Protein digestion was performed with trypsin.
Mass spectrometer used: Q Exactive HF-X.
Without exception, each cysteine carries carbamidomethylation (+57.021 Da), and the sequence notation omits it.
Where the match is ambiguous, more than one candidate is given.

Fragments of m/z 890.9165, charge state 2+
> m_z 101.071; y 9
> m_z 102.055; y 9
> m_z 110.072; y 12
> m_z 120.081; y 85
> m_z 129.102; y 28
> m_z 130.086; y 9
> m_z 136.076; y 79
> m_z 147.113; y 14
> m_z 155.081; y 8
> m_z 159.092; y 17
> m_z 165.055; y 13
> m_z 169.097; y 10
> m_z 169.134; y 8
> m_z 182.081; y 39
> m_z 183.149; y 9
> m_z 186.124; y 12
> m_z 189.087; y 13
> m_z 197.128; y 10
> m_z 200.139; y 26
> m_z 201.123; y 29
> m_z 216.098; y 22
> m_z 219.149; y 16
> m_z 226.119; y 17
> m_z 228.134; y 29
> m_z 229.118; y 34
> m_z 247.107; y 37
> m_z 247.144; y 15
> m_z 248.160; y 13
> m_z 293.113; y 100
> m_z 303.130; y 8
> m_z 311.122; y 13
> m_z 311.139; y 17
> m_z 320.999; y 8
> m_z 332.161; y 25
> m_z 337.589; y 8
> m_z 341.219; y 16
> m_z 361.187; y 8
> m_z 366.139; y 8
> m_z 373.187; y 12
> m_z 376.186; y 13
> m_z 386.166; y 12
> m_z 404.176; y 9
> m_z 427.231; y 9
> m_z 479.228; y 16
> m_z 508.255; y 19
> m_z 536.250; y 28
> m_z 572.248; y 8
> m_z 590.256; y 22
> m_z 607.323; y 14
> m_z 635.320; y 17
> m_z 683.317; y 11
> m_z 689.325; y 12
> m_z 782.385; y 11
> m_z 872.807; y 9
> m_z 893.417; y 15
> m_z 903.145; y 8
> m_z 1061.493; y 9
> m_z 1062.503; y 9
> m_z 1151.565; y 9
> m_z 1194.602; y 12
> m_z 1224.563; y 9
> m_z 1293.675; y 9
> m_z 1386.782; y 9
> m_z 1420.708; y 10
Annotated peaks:
101.071	immonium Q
102.055	immonium E
120.081	immonium F
136.076	immonium Y
159.092	immonium W
182.081	y1
189.087	b2
226.119	int(GPA)
293.113	y2-H2O
303.130	int(SSQ)
311.122	y2
332.161	int(PAY)
373.187	int(FGPA)
376.186	int(FVE)
386.166	b4-H2O
404.176	b4
479.228	int(PAYF)
572.248	b5-H2O
590.256	b5
689.325	b6
893.417	b8
1061.493	b10
1062.503	b10 M+1
1224.563	b11
Possible sequences:
  TSSQWVFGPAYFVEY (99%)
Modified residues: none
Molecular formula: C87H113N17O24
Theoretical neutral mass: 1779.8144 Da
Cleavages seen: 9 of 14
Observed mass: 1779.818 Da
Order not shown by the fragments: T1-S2, S3-Q4, F7-G8, P9-A10, F12-V13